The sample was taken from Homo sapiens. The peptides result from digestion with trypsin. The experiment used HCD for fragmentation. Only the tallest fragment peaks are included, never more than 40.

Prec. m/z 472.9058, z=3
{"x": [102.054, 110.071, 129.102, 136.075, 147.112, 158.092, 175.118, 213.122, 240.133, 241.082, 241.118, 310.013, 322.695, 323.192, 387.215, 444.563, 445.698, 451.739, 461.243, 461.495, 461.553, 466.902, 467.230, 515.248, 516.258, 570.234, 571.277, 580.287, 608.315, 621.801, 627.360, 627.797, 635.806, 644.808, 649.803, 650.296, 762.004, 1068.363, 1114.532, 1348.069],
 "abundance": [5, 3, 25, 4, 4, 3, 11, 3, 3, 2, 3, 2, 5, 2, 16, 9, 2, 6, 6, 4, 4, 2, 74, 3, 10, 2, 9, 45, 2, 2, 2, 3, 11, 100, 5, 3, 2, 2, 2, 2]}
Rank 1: KQ[Deamidated]QEEEAERLR
Assignment confidence: tentative
Measured neutral mass: 1415.696 Da
Peak assignments: 102.054 imm. E, 158.092 y1-NH3, 175.118 y1, 240.133 b2-H2O, 241.118 b2-NH3, 322.695 y5++, 387.215 y6++, 451.739 y7++, 466.902 p-H2O+++, 467.230 p-NH3+++, 515.248 b4, 516.258 y8++, 571.277 y9-H2O++, 580.287 y9++, 621.801 b10++, 627.360 y5-NH3, 635.806 y10-H2O++, 644.808 y10++